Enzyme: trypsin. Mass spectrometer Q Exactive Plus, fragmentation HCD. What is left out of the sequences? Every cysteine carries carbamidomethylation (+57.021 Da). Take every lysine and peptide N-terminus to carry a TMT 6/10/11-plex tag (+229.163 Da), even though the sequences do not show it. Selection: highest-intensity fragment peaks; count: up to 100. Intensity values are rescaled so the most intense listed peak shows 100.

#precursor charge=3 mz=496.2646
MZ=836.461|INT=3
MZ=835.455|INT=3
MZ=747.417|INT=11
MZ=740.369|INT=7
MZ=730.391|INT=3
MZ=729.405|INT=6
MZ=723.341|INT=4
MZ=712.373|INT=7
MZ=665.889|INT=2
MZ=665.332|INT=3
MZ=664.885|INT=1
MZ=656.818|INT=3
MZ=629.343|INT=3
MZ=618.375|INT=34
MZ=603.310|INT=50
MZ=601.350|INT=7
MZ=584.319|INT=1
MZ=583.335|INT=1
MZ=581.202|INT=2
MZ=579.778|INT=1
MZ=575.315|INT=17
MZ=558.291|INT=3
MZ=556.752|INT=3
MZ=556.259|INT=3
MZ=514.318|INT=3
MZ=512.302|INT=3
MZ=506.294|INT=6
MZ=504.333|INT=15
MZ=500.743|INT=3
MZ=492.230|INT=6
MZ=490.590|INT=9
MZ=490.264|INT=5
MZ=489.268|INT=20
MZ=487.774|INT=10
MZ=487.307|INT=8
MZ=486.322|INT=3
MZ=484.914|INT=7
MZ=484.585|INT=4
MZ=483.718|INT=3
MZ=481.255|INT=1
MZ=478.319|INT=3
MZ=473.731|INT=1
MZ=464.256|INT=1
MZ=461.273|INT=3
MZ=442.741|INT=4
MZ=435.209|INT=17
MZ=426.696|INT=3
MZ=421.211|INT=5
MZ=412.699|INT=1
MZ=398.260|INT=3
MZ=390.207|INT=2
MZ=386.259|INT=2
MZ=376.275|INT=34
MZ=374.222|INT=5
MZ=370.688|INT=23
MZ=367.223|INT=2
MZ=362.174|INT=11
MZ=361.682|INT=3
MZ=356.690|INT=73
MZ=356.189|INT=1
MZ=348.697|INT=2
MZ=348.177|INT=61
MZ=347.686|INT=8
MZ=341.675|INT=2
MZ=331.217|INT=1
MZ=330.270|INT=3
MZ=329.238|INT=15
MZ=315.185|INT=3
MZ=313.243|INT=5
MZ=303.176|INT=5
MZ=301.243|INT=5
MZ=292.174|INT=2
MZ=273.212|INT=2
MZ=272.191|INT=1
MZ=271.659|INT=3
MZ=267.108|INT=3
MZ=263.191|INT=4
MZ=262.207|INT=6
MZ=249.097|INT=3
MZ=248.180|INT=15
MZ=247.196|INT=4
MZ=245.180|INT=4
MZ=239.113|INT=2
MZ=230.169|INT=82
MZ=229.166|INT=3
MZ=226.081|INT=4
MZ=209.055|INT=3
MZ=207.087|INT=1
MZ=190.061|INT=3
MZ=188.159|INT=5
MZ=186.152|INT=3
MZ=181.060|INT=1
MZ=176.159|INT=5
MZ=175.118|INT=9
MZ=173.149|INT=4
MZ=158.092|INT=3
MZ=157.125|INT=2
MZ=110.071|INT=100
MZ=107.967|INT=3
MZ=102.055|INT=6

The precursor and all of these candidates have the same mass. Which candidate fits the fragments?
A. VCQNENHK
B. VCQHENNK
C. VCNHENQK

Answer: C
Compare the matched b and y ions: 5 for A, 5 for B and 14 for C.

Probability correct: 99%
Peak identities: immonium E 102.055, immonium H 110.071, whole tag 230.169, internal HE-CO 239.113, internal HE-H2O 249.097, internal HE 267.108, a1 301.243, b1 329.238, b4-H2O^2 361.682, b4-NH3^2 362.174, b4^2 370.688, y1 376.275, b5-NH3^2 426.696, b5^2 435.209, y5^2 442.741, a2 461.273, b6-NH3^2 483.718, y2-H2O 486.322, y2-NH3 487.307, b2 489.268, precursor-H2O^3 490.264, precursor-NH3^3 490.590, b6^2 492.230, y2 504.333, b7^2 556.259, a3 575.315, y7^2 579.778, y3-NH3 601.350, b3 603.310, y3 618.375, a4 712.373, b4-NH3 723.341, y4-H2O 729.405, y4-NH3 730.391, b4 740.369, y4 747.417